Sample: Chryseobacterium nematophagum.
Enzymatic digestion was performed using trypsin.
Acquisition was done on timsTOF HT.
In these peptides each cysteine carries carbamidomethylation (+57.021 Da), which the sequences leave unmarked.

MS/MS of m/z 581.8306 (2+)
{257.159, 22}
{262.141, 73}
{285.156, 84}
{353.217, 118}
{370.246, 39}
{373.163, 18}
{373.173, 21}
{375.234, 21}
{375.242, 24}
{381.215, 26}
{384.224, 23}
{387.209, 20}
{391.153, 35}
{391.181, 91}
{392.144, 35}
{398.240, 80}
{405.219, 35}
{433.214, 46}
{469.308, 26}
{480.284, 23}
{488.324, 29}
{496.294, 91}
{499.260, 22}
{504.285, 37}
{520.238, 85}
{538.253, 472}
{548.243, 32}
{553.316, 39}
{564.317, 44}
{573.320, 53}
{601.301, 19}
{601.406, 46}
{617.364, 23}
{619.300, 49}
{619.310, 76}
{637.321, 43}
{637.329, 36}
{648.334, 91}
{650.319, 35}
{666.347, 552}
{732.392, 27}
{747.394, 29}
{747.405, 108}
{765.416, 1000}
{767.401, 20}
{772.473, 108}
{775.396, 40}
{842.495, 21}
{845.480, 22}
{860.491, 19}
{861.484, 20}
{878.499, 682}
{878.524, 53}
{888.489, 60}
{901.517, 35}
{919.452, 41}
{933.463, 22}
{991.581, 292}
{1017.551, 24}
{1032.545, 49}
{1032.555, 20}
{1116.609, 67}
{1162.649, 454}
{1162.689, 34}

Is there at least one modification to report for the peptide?
Nope.

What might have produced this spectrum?
GNLIVKFEDK
How sure: 0.99

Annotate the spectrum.
262.141	y2
391.181	y3
538.253	y4
666.347	y5
765.416	y6
878.499	y7
991.581	y8
496.294	y8^2
553.316	y9^2
285.156	b3
398.240	b4
772.473	b7
901.517	b8
373.173	y3-H2O
520.238	y4-H2O
648.334	y5-H2O
747.405	y6-H2O
860.491	y7-H2O
381.215	b4-NH3
480.284	b5-NH3
257.159	a3
370.246	a4
573.320	p-NH3^2
1162.649	p
375.242	internal VKF
392.144	internal FED
488.324	internal IVKF
504.285	internal VKFE

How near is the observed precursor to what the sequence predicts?
Error +6.3 ppm vs. calculated m/z 581.8270.

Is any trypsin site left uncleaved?
1 left uncut: after K6.